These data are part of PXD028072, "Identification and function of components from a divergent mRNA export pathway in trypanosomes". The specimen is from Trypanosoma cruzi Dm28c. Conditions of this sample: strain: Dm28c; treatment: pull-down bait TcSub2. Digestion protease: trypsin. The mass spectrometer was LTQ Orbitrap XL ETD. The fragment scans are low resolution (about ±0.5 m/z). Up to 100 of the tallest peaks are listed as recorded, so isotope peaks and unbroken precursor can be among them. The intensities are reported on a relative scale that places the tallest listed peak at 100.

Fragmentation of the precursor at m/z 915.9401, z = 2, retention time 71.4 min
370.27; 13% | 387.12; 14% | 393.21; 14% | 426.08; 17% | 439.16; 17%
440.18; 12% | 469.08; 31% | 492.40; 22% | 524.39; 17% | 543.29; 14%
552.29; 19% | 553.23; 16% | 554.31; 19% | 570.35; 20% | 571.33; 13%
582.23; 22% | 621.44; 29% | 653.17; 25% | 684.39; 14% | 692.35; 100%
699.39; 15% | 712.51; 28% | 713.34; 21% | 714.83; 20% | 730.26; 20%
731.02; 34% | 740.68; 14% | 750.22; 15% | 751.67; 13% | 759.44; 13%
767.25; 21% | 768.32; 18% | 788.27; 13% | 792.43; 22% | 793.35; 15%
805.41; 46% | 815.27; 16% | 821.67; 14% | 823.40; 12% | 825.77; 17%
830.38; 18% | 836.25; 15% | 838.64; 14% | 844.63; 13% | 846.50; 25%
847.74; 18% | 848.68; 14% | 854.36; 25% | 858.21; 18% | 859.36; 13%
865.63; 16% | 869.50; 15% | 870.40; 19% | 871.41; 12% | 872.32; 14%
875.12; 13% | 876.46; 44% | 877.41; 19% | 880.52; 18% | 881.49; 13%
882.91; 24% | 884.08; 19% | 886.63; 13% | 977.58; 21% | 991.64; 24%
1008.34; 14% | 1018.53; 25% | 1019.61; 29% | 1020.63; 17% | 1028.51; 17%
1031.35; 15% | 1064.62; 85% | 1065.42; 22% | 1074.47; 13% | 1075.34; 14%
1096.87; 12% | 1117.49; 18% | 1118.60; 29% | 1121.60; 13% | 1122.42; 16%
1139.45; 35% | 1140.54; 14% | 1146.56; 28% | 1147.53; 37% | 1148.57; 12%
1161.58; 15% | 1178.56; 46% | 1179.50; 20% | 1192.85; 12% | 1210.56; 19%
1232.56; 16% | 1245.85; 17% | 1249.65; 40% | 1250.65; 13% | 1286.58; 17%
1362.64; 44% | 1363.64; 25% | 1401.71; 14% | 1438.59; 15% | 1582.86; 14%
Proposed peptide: AVC[+47.9847]M[+15.9949]IANSTAIAEVFAR
Probability correct: 0.85
Modified residues: trioxidation on C3 and oxidation on M4
Elemental formula: C76H127N21O27S2
Monoisotopic mass: 1829.8652 Da
Cleavages seen: 12 of 16
Residues whose order the peaks leave open: V2-M4, F15-R17
Peak assignments:
393.21  y3
469.08  b4
492.40  y4
582.23  b5
621.44  y5
653.17  b6
692.35  y6
750.22  b7-NH3
767.25  b7
805.41  y7
836.25  b8-H2O
854.36  b8
876.46  y8
877.41  y8 M+1
880.52  y16 2+
977.58  y9
1008.34  b10-H2O
1064.62  y10
1122.42  b11-NH3
1139.45  b11
1140.54  b11 M+1
1161.58  y11-NH3
1178.56  y11
1179.50  y11 M+1
1210.56  b12
1232.56  y12-NH3
1249.65  y12
1250.65  y12 M+1
1362.64  y13
1363.64  y13 M+1
1438.59  b14